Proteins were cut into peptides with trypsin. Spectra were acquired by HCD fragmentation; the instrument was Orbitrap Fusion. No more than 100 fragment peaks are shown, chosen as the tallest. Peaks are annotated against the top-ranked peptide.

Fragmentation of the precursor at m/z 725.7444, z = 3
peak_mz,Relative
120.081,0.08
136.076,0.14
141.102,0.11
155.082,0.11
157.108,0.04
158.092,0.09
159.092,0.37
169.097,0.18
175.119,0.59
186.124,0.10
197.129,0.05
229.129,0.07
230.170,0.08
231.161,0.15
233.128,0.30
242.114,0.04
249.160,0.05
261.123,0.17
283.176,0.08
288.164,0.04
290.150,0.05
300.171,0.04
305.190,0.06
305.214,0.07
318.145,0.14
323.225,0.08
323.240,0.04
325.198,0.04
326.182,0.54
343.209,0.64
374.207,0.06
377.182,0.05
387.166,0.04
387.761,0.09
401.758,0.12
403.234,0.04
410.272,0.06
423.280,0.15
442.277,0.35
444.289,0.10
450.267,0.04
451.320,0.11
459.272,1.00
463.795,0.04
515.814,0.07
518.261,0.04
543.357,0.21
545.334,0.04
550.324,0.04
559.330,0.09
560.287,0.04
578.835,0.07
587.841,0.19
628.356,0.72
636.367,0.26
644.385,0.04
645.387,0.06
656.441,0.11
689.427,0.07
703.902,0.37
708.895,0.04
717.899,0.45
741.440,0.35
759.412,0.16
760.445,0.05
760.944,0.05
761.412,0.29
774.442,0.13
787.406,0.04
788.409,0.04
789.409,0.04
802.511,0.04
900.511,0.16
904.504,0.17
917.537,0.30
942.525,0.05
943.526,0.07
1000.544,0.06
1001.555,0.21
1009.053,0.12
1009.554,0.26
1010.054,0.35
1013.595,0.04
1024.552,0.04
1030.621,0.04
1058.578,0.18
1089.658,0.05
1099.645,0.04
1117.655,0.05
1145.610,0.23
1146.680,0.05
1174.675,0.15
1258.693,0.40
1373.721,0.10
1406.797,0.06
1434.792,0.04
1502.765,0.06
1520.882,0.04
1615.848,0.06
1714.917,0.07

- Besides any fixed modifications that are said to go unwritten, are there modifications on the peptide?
  Yes, modified as follows: a TMTpro tag on the N-terminus.

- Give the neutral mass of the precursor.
  (m/z − 1.00728) × 3 = 2174.211 Da.

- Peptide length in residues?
  16 residues in total.

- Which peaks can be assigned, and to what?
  {"imm(Y)": 136.076, "PA-CO internal": 141.102, "GP internal": 155.082, "y1-H2O+": 157.108, "y1-NH3+": 158.092, "imm(W)": 159.092, "PA internal": 169.097, "y1+": 175.119, "VP internal": 197.129, "y2-NH3+": 229.129, "b1++": 231.161, "PY-CO internal": 233.128, "SGP internal": 242.114, "PY internal": 261.123, "IW internal": 300.171, "intact tag": 305.214, "GPY internal": 318.145, "y3-H2O+": 325.198, "y3-NH3+": 326.182, "y3+": 343.209, "PYI internal": 374.207, "b4++": 401.758, "y4+": 442.277, "b5-H2O++": 450.267, "b5++": 459.272, "b6++": 515.814, "b2-NH3+": 543.357, "b7-H2O++": 550.324, "b7++": 559.330, "PYIW internal": 560.287, "b8-H2O++": 578.835, "b8++": 587.841, "y5+": 628.356, "b9++": 636.367, "b3-NH3+": 656.441, "b10-H2O++": 708.895, "b10++": 717.899, "y6+": 741.440, "b11++": 774.442, "b4+": 802.511, "b5-NH3+": 900.511, "y7+": 904.504, "b5+": 917.537, "y8+": 1001.555, "b6-NH3+": 1013.595, "b6+": 1030.621, "y9+": 1058.578, "a7+": 1089.658, "b7-H2O+": 1099.645, "b7+": 1117.655, "y10+": 1145.610, "a8+": 1146.680, "b8+": 1174.675, "y11+": 1258.693, "y12+": 1373.721, "a10+": 1406.797, "b10+": 1434.792, "y13+": 1502.765, "y14+": 1615.848, "y15+": 1714.917}

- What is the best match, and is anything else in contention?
  (tmtpro)-RVIEDLSGPYIWVPAR
Confidence: 99%

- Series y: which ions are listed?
  y1, y3, y4, y5, y6, y7, y8, y9, y10, y11, y12, y13, y14 and y15.

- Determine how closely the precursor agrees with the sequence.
  The m/z should be 725.7464 in theory, so the error is -2.7 ppm.